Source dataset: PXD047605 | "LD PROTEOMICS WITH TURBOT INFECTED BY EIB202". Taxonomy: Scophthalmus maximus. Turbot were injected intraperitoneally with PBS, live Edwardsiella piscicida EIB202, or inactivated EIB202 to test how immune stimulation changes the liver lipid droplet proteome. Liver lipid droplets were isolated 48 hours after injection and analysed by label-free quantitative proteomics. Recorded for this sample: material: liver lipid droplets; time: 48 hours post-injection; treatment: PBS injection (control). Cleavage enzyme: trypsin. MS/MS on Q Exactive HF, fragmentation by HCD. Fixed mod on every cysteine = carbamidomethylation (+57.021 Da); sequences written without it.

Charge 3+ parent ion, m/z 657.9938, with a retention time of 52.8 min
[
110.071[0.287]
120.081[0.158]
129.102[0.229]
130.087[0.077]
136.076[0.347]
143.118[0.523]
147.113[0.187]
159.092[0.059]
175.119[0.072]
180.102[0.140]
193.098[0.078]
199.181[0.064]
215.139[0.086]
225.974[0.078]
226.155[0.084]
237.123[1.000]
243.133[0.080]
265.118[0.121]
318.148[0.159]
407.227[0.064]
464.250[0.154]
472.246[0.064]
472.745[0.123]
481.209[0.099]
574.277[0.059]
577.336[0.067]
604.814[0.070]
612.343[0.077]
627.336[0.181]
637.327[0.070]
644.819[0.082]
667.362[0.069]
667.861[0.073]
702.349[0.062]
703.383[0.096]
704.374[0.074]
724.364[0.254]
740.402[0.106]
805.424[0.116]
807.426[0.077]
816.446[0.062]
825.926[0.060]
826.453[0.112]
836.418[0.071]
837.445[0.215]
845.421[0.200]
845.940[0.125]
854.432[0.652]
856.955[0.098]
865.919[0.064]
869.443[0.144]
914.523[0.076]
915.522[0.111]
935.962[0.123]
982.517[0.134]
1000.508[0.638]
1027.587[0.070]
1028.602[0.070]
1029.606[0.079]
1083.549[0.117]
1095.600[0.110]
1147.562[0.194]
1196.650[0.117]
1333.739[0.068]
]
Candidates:
1) TYGDTTHTLIEYLGPYK | 0.99
Precursor error: -1.5 ppm
Intensity explained: 48%
Cleavages seen: 13 of 16
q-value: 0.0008
Neutral mass: 1970.960 Da
Specificity: one end was not made by the enzyme
Residues the ladder does not order: D4-T6, P15-Y16
Assigned peaks: 237.123 a2; 854.432 y15 2+; 136.076 immonium Y; 110.071 immonium H; 129.102 y1-H2O; 845.421 y15-H2O 2+; 147.113 y1; 464.250 y4; 869.443 y7; 982.517 y8; 935.962 y16 2+; 265.118 b2; 1196.650 y10; 1095.600 y9; 740.402 y6; 215.139 internal TL; 243.133 internal IE; 130.087 y1-NH3; 667.861 y11 2+ 13C; 667.362 y11 2+; 1333.739 y11; 577.336 y5; 407.227 y3; 825.926 y14 2+